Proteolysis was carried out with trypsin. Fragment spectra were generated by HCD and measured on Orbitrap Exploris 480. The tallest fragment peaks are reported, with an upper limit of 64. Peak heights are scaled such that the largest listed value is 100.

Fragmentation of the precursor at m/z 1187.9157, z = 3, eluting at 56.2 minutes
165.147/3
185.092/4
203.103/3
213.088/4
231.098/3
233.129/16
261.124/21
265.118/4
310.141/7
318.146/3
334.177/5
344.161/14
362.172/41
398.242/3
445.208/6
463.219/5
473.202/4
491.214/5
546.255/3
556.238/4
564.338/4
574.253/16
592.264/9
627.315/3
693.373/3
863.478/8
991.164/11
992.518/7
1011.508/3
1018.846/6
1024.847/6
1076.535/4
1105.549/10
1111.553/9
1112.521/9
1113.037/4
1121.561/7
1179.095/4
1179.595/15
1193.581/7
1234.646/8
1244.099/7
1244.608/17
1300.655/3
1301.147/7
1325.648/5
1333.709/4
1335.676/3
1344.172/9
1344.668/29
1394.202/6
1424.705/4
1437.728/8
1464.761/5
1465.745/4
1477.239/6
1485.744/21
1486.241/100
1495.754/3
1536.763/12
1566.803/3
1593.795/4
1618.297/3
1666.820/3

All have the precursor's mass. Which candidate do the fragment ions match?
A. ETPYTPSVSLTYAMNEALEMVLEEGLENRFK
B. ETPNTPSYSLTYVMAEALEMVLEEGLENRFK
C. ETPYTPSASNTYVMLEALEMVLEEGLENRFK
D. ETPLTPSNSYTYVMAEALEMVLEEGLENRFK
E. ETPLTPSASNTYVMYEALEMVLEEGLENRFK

The answer is ETPYTPSVSLTYAMNEALEMVLEEGLENRFK, option A.

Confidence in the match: 0.99
Interpreted peaks: 203.103: a2, 213.088: b2-H2O, 231.098: b2, 310.141: b3-H2O, 344.161: internal TPY-H2O, 362.172: internal TPY, 463.219: a4, 473.202: b4-H2O, 491.214: b4, 546.255: internal PYTPS, 574.253: b5-H2O, 592.264: b5, 693.373: y5, 863.478: y7, 992.518: y8, 1076.535: y18 2+, 1121.561: y9, 1193.581: y20 2+, 1234.646: y10, 1244.099: y21 2+, 1244.608: y21 2+ iso1, 1300.655: y22 2+, 1301.147: y22 2+ iso1, 1333.709: y11, 1344.172: y23 2+, 1464.761: y12, 1477.239: y26-NH3 2+, 1485.744: y26 2+, 1593.795: y13